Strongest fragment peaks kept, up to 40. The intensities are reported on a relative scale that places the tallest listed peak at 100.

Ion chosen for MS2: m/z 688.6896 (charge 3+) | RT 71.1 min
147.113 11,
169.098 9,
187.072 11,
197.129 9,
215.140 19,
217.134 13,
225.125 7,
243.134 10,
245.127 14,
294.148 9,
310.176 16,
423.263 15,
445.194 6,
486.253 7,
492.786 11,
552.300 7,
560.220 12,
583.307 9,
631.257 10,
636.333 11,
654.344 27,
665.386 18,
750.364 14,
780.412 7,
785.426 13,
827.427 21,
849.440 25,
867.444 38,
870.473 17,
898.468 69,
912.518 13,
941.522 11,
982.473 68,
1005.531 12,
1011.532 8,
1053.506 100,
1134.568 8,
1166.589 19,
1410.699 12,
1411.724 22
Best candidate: APDEKIPFIADSDLEIYK 99%
Modified residues: none
Chemical formula: C95H146N20O31
Precursor error: +0.3 ppm
Bonds covered: 12 of 17
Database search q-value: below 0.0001
Organism: Sordaria macrospora
Stretches of unproven order: A1-P2, D3-I6, P7-F8
Marked peaks:
147.113 y1
310.176 y2
423.263 y3
552.300 y4
665.386 y5
780.412 y6
867.444 y7
982.473 y8
1053.506 y9
1166.589 y10
1410.699 y12
169.098 b2
654.344 b6
898.468 b8
849.440 y7-H2O
636.333 b6-H2O
870.473 a8
187.072 int AD
215.140 int LE-CO
217.134 int PF-CO
225.125 int LE-H2O
243.134 int LE
245.127 int PF
445.194 int SDLE
486.253 int DEKI
583.307 int PDEKI

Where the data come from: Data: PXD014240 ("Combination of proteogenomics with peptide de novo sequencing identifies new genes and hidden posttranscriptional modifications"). The specimen is from Sordaria macrospora. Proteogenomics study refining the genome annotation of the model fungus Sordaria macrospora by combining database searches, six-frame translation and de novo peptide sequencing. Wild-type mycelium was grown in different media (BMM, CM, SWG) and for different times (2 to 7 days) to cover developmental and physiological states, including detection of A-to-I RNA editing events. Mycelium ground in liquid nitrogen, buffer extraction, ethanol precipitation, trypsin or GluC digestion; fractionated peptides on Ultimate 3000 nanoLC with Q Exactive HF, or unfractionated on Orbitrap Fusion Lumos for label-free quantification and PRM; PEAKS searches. Sample details: strain: R19027 (wild type); genotype: wild type; genome: PRJNA391581; material: mycelium; time: 7 days; medium: BMM liquid medium; method: trypsin digestion, pH 8. The enzyme used for digestion was trypsin.